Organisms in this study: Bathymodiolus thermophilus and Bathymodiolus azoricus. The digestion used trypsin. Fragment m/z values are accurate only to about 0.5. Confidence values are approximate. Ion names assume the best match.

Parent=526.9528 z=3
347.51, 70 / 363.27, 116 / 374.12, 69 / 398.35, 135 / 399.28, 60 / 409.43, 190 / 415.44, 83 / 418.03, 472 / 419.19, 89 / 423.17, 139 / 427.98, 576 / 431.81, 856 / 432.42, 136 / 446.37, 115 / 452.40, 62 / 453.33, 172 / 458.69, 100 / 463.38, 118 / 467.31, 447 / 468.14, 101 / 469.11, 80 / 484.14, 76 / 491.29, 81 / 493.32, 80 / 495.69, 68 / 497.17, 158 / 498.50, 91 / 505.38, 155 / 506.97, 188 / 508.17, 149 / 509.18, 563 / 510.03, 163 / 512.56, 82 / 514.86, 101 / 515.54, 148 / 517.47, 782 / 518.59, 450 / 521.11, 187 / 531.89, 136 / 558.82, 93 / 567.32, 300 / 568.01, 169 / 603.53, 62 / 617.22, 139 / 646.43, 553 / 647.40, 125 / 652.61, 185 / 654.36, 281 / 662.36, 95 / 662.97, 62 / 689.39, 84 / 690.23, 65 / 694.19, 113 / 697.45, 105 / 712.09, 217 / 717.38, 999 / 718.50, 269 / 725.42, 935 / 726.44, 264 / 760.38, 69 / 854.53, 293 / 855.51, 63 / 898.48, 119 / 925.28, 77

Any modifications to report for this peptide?
None to report.

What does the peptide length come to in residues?
It contains 15 residues.

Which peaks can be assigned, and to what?
363.27 -> b7^2, 398.35 -> b4, 427.98 -> y8^2, 431.81 -> b8^2, 446.37 -> y4, 463.38 -> y9^2, 467.31 -> b9^2, 517.47 -> y5, 521.11 -> precursor-H2O^3, 531.89 -> b10^2, 567.32 -> b11^2, 646.43 -> y6, 647.40 -> y6 M+1, 652.61 -> b13^2, 654.36 -> b6, 662.36 -> y13^2, 712.09 -> y14^2, 717.38 -> y7, 718.50 -> y7 M+1, 725.42 -> b7, 726.44 -> b7 M+1, 854.53 -> y8, 855.51 -> y8 M+1

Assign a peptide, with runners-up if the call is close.
RVAAQQAHAEAVATR
Confidence: confident
Competing matches: none in contention